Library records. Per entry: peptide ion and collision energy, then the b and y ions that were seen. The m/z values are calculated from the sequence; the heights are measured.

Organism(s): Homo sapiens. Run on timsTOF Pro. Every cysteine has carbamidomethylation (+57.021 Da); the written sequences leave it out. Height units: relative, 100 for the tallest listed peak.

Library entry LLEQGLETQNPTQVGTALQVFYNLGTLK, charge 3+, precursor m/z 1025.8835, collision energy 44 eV
356.218 57 b3
361.245 53 y3
418.266 32 y4
541.298 22 b5
591.830 53 y10++
645.393 32 y6
654.382 100 b6
783.425 48 b7
808.456 51 y7
884.472 44 b8
955.525 93 y8
975.538 76 y18++
1012.531 37 b9
1032.560 30 y19++
1054.593 32 y9
1126.574 27 b10
1182.652 54 y10
1295.736 27 y11
1296.687 65 y24++
1366.773 33 y12
1452.733 52 b13
1467.821 61 y13
1623.911 12 y15

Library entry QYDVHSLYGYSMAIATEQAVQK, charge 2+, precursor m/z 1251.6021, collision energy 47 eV
445.277 95 y4
573.336 98 y5
702.378 9 y6
730.315 47 b6
843.400 100 b7
874.463 42 y8
987.547 7 y9
1006.463 21 b8
1226.548 42 b10
1496.741 48 y14
1515.657 48 b13

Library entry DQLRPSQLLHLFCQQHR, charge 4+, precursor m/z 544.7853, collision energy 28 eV
312.178 65 y2
440.236 28 y3
563.272 100 y8++
619.814 18 y9++
728.326 30 y5
804.919 70 b13++
825.421 77 b7
875.394 66 y6
988.478 60 y7
1125.537 42 y8

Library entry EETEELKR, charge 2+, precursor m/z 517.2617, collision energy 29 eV
303.214 57 y2
416.298 7 y3
545.341 63 y4
674.383 47 y5
731.309 35 b6
775.431 100 y6
904.473 62 y7

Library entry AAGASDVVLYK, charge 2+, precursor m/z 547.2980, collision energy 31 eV
200.103 54 b3
621.397 31 y5
736.424 22 y6
823.456 57 y7
894.493 40 y8
947.483 37 b10
951.515 32 y9
1022.552 100 y10

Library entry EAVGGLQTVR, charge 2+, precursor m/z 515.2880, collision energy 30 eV
375.235 40 y3
503.294 7 y4
616.378 20 y5
673.399 21 y6
730.421 100 y7
829.489 14 y8
900.526 8 y9

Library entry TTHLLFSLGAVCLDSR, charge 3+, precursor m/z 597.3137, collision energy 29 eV
377.178 87 y3
453.246 49 b4
490.262 63 y4
566.330 56 b5
650.293 41 y5
713.398 46 b6
749.361 28 y6
794.419 42 y14++
800.430 40 b7
808.411 100 b15++
820.398 33 y7
877.420 38 y8
970.536 44 b9
1041.573 26 b10

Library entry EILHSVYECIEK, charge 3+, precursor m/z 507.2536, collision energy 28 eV
247.142 60 b4++
549.270 100 y4
580.309 60 b5
582.771 11 y9++
639.313 44 y10++
678.313 33 y5
679.377 24 b6
841.376 35 y6
842.441 35 b7
971.483 27 b8
1027.476 25 y8

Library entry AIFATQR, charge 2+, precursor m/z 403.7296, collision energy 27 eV
404.225 98 y3
475.262 65 y4
504.282 60 b5
622.331 100 y5
735.415 88 y6

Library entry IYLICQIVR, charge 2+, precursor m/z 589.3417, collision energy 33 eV
277.155 62 b2
387.271 28 y3
390.239 64 b3
515.330 31 y4
675.361 66 y5
788.445 100 y6
791.412 31 b6
901.529 56 y7
1064.592 55 y8

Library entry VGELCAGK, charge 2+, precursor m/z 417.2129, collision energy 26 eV
275.171 18 y3
286.140 10 b3
435.202 19 y4
548.286 20 y5
559.254 8 b5
677.329 27 y6
687.313 3 b7
734.350 100 y7

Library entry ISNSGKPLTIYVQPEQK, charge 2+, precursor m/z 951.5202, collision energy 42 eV
459.220 65 b5
501.267 74 y4
587.315 100 b6
629.325 87 y5
797.452 97 b8
1218.673 61 y10
1315.726 52 y11
1401.774 58 b13

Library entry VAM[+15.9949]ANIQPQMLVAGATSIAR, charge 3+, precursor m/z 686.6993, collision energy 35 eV
503.228 41 b5
545.308 55 y11++
547.320 74 y5
616.312 72 b6
618.357 26 y6
657.864 95 y13++
675.378 21 y7
744.371 57 b7
746.416 100 y8
845.484 65 y9
958.568 73 y10
969.482 44 b9
1089.609 62 y11
1100.523 34 b10
1314.720 34 y13

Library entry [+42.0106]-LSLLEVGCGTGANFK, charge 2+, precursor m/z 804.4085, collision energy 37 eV
243.134 38 b2
356.218 87 b3
469.302 100 b4
1139.515 78 y11
1252.599 46 y12
1365.683 32 y13